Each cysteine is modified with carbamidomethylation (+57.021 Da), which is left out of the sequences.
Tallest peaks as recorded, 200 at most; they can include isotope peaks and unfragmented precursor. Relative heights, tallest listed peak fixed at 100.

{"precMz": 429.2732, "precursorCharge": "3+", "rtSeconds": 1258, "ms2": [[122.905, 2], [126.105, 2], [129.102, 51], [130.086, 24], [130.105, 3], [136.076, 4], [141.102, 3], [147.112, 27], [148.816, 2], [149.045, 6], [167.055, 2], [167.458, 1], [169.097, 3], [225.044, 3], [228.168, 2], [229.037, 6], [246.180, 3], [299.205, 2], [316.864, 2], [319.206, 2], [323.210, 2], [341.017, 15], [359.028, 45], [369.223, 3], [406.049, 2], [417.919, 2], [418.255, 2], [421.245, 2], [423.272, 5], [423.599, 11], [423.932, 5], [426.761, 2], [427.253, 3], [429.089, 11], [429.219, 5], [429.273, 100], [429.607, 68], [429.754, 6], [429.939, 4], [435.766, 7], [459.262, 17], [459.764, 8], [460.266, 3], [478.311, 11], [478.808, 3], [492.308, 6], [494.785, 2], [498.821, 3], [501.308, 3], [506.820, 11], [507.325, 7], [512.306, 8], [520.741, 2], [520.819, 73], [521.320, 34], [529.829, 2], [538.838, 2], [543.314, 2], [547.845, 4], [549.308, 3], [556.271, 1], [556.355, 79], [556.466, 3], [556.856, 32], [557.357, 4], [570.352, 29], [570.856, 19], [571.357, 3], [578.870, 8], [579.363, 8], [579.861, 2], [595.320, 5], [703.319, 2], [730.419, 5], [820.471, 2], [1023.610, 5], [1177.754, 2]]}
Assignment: KRGVRVSSIGVK
Assignment confidence: very high
PTMs: none
Monoisotopic mass: 1284.7990 Da
Intensity explained: 59%
From protein: Ankyrin-2 (ANK2, Q01484)
Species: Homo sapiens
Stretches of unproven order: G3-S8
Ions assigned:
prec+++ 429.273
b10++ 520.819
prec+++ isotope 429.607
y1-H2O 129.102
b10++ isotope 521.320
b11++ 570.352
y1 147.112
y1-NH3 130.086
b11++ isotope 570.856
prec-NH3+++ 423.599
y11++ 579.363
b10-NH3++ 512.306
b8++ 435.766
b9++ 492.308
prec-NH3+++ isotope 423.932
prec-H2O+++ 423.272
b10-NH3 1023.610
prec+++ 2nd isotope 429.939
y1-H2O isotope 130.105
b8-NH3++ 427.253
y2 246.180
b11++ 2nd isotope 571.357
y10++ 501.308
b8-H2O++ 426.761
y11++ isotope 579.861
y2-H2O 228.168

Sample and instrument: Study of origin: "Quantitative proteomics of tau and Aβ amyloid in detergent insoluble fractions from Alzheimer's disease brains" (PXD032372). The sample is from Homo sapiens. The protease used was Lys-N. Fragmentation: HCD; instrument: Orbitrap Eclipse.